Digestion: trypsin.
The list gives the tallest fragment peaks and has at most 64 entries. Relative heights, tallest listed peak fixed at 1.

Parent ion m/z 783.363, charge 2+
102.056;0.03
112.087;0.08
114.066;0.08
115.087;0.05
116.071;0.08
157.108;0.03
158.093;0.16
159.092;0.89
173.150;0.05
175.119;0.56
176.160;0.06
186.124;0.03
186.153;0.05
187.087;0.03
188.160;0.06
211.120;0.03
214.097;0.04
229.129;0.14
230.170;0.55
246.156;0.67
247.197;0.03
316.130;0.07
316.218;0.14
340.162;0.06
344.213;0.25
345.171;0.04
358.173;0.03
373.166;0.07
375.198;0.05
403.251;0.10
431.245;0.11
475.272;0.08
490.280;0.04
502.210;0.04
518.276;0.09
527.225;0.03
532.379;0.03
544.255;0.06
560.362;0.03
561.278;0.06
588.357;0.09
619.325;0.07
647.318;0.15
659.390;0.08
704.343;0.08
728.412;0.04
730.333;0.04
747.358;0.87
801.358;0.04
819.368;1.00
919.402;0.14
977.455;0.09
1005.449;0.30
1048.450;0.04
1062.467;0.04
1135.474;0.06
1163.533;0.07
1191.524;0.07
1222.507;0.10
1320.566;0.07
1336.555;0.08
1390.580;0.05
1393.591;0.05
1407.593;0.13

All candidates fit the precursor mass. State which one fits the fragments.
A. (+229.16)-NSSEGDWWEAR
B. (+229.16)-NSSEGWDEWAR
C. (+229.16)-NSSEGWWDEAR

Result: A, (+229.16)-NSSEGDWWEAR.

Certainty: 0.99
Marked peaks: 102.06: imm E; 112.09: imm R-17; 157.11: y1-18; 158.09: y1-17; 159.09: imm W; 175.12: y1; 229.13: y2-17; 230.17: cleaved tag; 246.16: y2; 316.13: internal-WE; 316.22: a1; 344.21: b1; 345.17: internal-WW-28; 358.17: y3-17; 373.17: internal-WW; 375.20: y3; 403.25: a2; 431.25: b2; 490.28: a3; 502.21: internal-WWE; 518.28: b3; 544.26: y4-17; 561.28: y4; 619.33: a4; 647.32: b4; 704.34: b5; 730.33: y5-17; 747.36: y5; 801.36: b6-18; 819.37: b6; 919.40: y7; 977.46: a7; 1005.45: b7; 1048.45: y8; 1135.47: y9; 1163.53: a8; 1191.52: b8; 1222.51: y10; 1320.57: b9